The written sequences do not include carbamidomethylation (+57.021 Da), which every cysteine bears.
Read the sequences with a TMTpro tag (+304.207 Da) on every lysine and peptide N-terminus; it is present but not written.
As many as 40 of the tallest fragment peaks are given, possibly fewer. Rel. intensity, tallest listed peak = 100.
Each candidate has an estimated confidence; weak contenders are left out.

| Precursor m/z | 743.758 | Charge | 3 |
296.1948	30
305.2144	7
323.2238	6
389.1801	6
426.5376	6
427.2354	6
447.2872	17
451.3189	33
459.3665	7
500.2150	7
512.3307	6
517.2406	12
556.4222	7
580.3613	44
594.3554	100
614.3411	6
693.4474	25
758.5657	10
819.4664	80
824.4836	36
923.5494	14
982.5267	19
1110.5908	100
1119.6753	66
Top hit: AAFPQYQPVVMLEK (firm)
Mods: only the fixed ones | Chemical formula: C92[13C]14H167N19[15N]4O26S | Theoretical neutral mass: 2228.2524 Da | Matched intensity: 92% | Backbone bonds with an ion: 10 of 13 | Source protein: Cell surface hyaluronidase CEMIP2 (CEMIP2, Q9UHN6) | Stretches of unproven order: A1-A2, P4-Q5, P8-V9
Assignments: 296.1948: internal-PVV | 305.2144: whole tag | 389.1801: internal-PQY | 427.2354: internal-PVVM | 447.2872: b2 | 451.3189: y1 | 517.2406: internal-PQYQ | 580.3613: y2 | 594.3554: b3 | 693.4474: y3 | 819.4664: b5 | 824.4836: y4 | 923.5494: y5 | 982.5267: b6 | 1110.5908: b7 | 1119.6753: y7

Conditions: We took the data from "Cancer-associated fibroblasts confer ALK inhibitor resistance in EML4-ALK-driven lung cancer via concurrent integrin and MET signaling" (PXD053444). Source organism: Homo sapiens. Urea lysis, reduction/alkylation, Lys-C digestion, TMTpro 16-plex labelling, pooling, high-pH reversed-phase fractionation into 24 concatenated fractions; nanoLC C18 120-min gradient, Q Exactive HF-X, top-20 DDA. Recorded for this sample: run type: fraction series; extract: whole proteome (no phospho-enrichment); tmt channels: vehicle (DMSO) or ALK inhibitor (AL1), monoculture or coculture with fibroblasts, 4 replicates each; fraction: 21.